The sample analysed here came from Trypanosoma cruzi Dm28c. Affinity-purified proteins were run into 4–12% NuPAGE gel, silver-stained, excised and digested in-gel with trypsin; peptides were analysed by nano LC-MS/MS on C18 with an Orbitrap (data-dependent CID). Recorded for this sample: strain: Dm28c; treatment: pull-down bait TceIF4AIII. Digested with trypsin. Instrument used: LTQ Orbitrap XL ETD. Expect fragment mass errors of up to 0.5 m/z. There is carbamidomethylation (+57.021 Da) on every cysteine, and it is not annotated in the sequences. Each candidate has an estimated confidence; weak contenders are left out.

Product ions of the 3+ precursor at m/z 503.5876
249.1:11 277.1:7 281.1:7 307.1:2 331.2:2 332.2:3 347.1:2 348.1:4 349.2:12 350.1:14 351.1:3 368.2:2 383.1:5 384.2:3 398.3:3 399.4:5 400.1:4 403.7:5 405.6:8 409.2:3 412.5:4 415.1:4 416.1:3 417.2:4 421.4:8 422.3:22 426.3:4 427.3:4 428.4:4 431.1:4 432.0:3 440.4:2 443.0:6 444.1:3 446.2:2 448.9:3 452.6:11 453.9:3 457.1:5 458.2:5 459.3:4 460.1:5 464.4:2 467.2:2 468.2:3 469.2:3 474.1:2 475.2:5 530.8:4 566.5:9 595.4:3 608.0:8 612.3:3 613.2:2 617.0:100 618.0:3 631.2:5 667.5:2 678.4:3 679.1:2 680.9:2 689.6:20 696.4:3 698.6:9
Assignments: a2+ (249.1), b2+ (277.1), y6++ (349.2), a3+ (350.1), y3+ (409.2), y10++ (566.5), y11++ (617.0), y12-H2O++ (689.6), y6+ (696.4), y12++ (698.6)
Assignment: LYTAVHQTDAYAR, 0.99
PTMs: none
Elemental formula: C67H101N19O21
Calculated mass: 1507.7419 Da
Error: -0.6 ppm
Backbone bonds with an ion: 5 of 12
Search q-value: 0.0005
Residues the ladder does not order: A4-Q7, T8-A10, Y11-R13